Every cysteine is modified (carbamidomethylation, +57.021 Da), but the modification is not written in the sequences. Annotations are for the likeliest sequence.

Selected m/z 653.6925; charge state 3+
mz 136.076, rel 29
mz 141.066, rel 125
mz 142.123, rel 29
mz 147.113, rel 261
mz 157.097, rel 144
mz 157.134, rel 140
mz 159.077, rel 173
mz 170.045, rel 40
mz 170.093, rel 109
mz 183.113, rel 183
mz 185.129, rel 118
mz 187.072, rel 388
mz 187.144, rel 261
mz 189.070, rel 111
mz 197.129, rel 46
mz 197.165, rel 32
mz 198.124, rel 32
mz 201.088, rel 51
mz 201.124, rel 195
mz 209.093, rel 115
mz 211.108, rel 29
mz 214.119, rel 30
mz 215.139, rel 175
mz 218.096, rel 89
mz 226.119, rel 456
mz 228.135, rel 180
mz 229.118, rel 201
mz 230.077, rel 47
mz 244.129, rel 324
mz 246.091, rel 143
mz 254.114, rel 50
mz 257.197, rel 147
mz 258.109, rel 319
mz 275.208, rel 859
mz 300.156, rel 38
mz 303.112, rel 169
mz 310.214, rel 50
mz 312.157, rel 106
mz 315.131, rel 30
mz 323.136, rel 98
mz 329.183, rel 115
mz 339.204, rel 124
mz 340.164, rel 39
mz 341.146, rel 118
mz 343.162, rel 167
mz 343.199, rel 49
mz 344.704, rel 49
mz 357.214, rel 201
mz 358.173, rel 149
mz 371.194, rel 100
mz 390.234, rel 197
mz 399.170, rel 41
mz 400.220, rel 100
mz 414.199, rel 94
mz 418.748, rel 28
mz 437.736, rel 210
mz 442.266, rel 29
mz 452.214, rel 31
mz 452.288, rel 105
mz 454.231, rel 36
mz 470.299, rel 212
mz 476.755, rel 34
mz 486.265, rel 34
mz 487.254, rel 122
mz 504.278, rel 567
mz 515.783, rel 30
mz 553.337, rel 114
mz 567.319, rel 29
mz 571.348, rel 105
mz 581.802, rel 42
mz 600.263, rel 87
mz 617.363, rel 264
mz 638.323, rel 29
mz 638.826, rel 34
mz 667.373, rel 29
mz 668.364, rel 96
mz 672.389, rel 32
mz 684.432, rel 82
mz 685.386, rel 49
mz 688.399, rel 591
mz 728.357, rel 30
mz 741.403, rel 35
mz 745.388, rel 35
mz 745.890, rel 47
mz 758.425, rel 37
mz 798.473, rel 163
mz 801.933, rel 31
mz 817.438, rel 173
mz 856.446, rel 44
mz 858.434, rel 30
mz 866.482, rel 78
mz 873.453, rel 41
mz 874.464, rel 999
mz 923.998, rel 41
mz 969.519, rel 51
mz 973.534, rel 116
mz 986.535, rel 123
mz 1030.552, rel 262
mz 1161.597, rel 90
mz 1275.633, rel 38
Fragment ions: 147.113 y1 +K; 275.208 y2 +K; 390.234 y3 +D; 504.278 y4 +N; 617.363 y5 +I; 688.399 y6 +A; 344.704 y6(2+); 817.438 y7 +E; 874.464 y8 +G; 437.736 y8(2+); 973.534 y9 +V; 1030.552 y10 +G; 515.783 y10(2+); 1161.597 y11 +M; 1275.633 y12 +N; 638.323 y12(2+); 745.388 y14(2+) +TL; 801.933 y15(2+) +I; 229.118 b2 +ID; 357.214 b3 +K; 470.299 b4 +I; 571.348 b5 +T; 684.432 b6 +L; 798.473 b7 +N; 986.535 b9 +MG; 257.197 y2-H2O; 486.265 y4-H2O; 487.254 y4-NH3; 244.129 y4-NH3(2+); 400.220 y7-H2O(2+); 856.446 y8-H2O; 211.108 b2-H2O; 339.204 b3-H2O; 452.288 b4-H2O; 553.337 b5-H2O; 201.124 a2; 157.097 int GV; 157.134 int AI-CO; 159.077 int GE-CO; 185.129 int AI; 187.072 int GE; 187.144 int IT-CO; 189.070 int MG; 197.129 int IT-H2O; 201.088 int EA; 214.119 int GVG; 215.139 int IT; 218.096 int NM-CO; 228.135 int LN; 230.077 int ND; 246.091 int NM; 258.109 int GEA; 303.112 int NMG; 329.183 int TLN; 343.162 int IND; 358.173 int NDK; 371.194 int GEAI; 414.199 int AIND; 442.266 int ITLN; 638.826 y12(2+) M+1; 745.890 y14(2+) M+1
Call: IDKITLNMGVGEAINDKK (firm, 99%)
Mods: none
Molecular formula: C84H147N23O28S
Theoretical neutral mass: 1958.0507 Da
Mass error: +2.6 ppm
Intensity explained: 80%
Bonds covered: 16 of 17
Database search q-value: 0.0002
Protein's organism: Vibrio anguillarum
Order not shown by the fragments: I1-D2

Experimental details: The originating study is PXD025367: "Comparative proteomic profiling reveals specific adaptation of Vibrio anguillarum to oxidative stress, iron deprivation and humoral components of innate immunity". Sample species: Vibrio anguillarum. The proteins underwent trypsin digestion. The measurements used Q Exactive as the mass spectrometer and HCD for fragmentation.